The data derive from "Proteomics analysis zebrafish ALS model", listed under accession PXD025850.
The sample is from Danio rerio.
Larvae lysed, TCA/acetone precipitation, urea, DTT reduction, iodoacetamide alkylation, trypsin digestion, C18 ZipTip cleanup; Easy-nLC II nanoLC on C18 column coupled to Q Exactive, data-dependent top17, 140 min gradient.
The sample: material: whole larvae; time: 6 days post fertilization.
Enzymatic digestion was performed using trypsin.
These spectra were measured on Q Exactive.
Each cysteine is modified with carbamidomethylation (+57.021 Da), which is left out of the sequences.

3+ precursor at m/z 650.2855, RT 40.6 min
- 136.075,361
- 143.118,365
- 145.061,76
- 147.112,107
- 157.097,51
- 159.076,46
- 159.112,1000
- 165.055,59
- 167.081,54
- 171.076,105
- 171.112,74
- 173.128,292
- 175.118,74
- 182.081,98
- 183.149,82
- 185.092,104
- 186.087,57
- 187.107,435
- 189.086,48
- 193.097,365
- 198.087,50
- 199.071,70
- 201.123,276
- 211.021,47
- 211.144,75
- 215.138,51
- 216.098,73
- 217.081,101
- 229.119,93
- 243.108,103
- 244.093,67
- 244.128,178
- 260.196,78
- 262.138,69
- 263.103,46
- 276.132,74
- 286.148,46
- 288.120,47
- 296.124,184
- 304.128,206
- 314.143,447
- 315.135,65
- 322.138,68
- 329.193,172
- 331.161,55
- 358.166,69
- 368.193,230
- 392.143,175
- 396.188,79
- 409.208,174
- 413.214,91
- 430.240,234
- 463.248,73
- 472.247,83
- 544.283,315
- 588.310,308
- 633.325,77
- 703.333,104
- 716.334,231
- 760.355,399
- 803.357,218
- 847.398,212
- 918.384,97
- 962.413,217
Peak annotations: 175.118: y(1) +R | 329.193: y(3) +GP | 430.240: y(4) +T | 588.310: y(6) +GT | 703.333: y(7) +D | 760.355: y(8) +G | 847.398: y(9) +S | 962.413: y(10) +D | 187.107: b(2) +SV | 244.128: b(3) +G | 331.161: b(4) +S | 413.214: y(4)-NH3 | 286.148: y(6)-NH3^2 | 159.112: a(2) | 198.087: AGS-H2O internal | 216.098: AGS internal | 288.120: SEA internal
Ranked matches:
#1 SVGSPSEAGSQDSGDGTTGPR (99%)
Modifications: none | Elemental formula: C75H121N25O36 | Calculated mass: 1947.8406 Da | Cleavages seen: 11 of 20 | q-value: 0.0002 | From protein: Dynein, cytoplasmic 1, intermediate chain 2a (dync1i2a, E7F6H7) | Protein positions: 85-105 | Taxon: Danio rerio | Residues the ladder does not order: S1-V2, P5-Q11, G16-T17, G19-P20